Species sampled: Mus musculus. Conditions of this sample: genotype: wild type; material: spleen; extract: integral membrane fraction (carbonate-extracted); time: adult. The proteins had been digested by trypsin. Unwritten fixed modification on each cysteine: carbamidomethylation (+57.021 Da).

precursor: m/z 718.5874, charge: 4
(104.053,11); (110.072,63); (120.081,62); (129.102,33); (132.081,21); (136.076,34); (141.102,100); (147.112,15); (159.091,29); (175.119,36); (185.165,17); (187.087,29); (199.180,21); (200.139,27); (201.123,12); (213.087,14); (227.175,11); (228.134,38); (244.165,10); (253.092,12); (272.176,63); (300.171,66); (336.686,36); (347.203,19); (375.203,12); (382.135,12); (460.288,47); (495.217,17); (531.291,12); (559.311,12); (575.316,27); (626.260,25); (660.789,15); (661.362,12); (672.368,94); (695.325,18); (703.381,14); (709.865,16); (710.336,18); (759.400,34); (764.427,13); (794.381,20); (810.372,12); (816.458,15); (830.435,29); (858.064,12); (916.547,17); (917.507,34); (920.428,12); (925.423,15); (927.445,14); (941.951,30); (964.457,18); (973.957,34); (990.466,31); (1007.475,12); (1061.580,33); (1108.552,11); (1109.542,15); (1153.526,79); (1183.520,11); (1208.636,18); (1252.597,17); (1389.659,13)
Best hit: LWLEDHMPEALM(+15.99)HVYCASPDLATR
Match confidence: 98%
Modifications: oxidation on M12 | Elemental formula: C126H191N33O38S3 | Theoretical neutral mass: 2870.3190 Da | Precursor error: +0.5 ppm | Cleavages seen: 14 of 23 | Protein: Platelet glycoprotein IX (Gp9, O88186) | Protein positions: 98-121 | Observed mass: 2870.320 Da | Order not shown by the fragments: L1-W2, L3-H6, P8-M12, A22-T23
Peak assignments:
(104.053,11) imm(M); (110.072,63) imm(H); (120.081,62) n/a; (129.102,33) n/a; (132.081,21) n/a; (136.076,34) imm(Y); (141.102,100) n/a; (147.112,15) n/a; (159.091,29) imm(W); (175.119,36) y1; (185.165,17) n/a; (187.087,29) n/a; (199.180,21) n/a; (200.139,27) n/a; (201.123,12) n/a; (213.087,14) int(PD); (227.175,11) n/a; (228.134,38) n/a; (244.165,10) n/a; (253.092,12) int(DH); (272.176,63) a2; (300.171,66) b2; (336.686,36) y6 2+; (347.203,19) y3; (375.203,12) n/a; (382.135,12) int(EDH); (460.288,47) y4; (495.217,17) int(LEDH); (531.291,12) n/a; (559.311,12) n/a; (575.316,27) y5; (626.260,25) n/a; (660.789,15) n/a; (661.362,12) n/a; (672.368,94) y6; (695.325,18) y12 2+; (703.381,14) n/a; (709.865,16) n/a; (710.336,18) n/a; (759.400,34) y7; (764.427,13) n/a; (794.381,20) b6; (810.372,12) b13 2+; (816.458,15) n/a; (830.435,29) y8; (858.064,12) y22 3+; (916.547,17) n/a; (917.507,34) n/a; (920.428,12) n/a; (925.423,15) b7; (927.445,14) n/a; (941.951,30) n/a; (964.457,18) n/a; (973.957,34) y17 2+; (990.466,31) y9; (1007.475,12) n/a; (1061.580,33) n/a; (1108.552,11) n/a; (1109.542,15) n/a; (1153.526,79) y10; (1183.520,11) n/a; (1208.636,18) n/a; (1252.597,17) y11; (1389.659,13) y12